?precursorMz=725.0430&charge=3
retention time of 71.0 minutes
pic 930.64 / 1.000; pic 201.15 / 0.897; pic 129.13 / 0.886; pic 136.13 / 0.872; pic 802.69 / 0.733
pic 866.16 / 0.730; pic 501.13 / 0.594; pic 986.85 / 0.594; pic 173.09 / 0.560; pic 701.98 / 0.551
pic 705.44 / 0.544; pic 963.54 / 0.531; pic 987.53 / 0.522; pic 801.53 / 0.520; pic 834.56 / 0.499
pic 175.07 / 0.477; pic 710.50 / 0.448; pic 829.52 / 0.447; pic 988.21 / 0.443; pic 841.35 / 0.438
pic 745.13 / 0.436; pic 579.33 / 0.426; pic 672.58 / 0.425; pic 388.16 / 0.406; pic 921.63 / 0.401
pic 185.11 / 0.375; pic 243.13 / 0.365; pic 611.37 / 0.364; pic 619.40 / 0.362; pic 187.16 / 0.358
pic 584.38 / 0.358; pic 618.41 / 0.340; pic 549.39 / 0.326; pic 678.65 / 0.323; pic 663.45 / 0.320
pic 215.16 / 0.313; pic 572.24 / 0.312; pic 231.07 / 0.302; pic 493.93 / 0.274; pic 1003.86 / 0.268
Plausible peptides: {"AELEELRQQLEESSAALTR": "99%"}
Mods: none | Elemental formula: C90H153N27O35 | Calculated mass: 2172.1022 Da | Precursor error: +2.3 ppm | Matched intensity: 37% | Protein: Centrosomal protein of 131 kDa (Cep131, Q62036) | Neutral mass: 2172.107 Da
Identified fragments:
mz,ion
173.09,a(2)
175.07,y(1)
201.15,b(2)
549.39,b(9)²⁺
572.24,b(5)
618.41,y(6)
705.44,y(7)
745.13,y(13)²⁺
801.53,y(14)²⁺
834.56,y(8)
866.16,y(15)²⁺
930.64,y(16)²⁺
963.54,y(9)

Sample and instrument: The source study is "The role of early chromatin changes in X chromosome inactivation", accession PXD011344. The sample originates from Mus musculus. The sample: strain: TX1072 female embryonic stem cell line or derived clone; material: embryonic stem cell nuclear extract; extract: anti-FLAG immunoprecipitation, on-bead digest. Cleaved with trypsin. Data were collected with HCD fragmentation on Orbitrap Fusion. Expect fragment mass errors of up to 0.5 m/z.